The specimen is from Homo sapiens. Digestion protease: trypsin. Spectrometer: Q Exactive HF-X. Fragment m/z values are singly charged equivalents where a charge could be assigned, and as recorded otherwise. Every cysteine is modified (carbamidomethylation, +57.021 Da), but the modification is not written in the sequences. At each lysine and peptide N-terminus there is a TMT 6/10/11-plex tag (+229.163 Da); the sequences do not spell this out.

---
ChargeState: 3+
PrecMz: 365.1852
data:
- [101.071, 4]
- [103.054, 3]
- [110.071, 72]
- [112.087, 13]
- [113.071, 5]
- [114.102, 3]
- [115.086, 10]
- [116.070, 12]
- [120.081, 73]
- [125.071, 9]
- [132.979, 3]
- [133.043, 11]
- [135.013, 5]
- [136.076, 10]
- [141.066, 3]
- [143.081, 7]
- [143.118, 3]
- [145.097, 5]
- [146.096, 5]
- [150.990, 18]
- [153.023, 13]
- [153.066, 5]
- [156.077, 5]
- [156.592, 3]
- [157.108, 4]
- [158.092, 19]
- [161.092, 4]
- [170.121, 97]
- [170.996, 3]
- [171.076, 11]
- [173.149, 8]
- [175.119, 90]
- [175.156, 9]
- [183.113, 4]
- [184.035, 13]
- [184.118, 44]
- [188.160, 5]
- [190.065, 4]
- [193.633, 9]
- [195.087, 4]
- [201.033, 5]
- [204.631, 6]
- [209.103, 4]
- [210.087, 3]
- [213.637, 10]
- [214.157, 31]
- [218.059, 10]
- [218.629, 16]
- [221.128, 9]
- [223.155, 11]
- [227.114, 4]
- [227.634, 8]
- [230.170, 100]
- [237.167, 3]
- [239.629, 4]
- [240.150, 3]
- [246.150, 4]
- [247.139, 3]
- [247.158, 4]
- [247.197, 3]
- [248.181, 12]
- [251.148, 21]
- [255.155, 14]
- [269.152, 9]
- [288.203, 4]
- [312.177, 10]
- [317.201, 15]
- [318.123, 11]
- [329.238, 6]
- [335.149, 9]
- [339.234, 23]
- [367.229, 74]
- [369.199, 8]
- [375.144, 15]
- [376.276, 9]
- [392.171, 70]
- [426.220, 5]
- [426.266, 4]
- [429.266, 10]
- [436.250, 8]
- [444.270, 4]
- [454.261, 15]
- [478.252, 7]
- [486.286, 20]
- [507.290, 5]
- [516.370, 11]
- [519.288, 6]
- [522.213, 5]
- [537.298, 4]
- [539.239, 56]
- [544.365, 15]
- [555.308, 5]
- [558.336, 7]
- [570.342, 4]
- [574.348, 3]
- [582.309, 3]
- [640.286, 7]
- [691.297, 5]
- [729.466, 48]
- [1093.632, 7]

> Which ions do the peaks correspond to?
y1 175.119 | y2 335.149 | y3 392.171 | y4 539.239 | y5 640.286 | b1 367.229 | b1++ 184.118 | b2 454.261 | b2++ 227.634 | b3 555.308 | y1-H2O 157.108 | y1-NH3 158.092 | y2-NH3 318.123 | y3-NH3 375.144 | y4-NH3 522.213 | b2-H2O 436.250 | b2-H2O++ 218.629 | b3-H2O 537.298 | b3-H2O++ 269.152 | a1 339.234 | a2 426.266 | int(GC-CO) 190.065 | int(GC) 218.059 | imm H 110.071 | imm R-NH3 112.087 | imm F 120.081 | imm C(cam) 133.043 | cleaved tag 230.170

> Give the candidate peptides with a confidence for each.
HSTFGCR
How sure: 99%

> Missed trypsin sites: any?
The peptide contains none.

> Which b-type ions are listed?
b1, b2 and b3.

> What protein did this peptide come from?
Synemin (SYNM, O15061), residues 1220 to 1226.

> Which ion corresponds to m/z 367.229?
Assignment for m/z 367.229: b1, i.e. the first residue (H), charge 1+.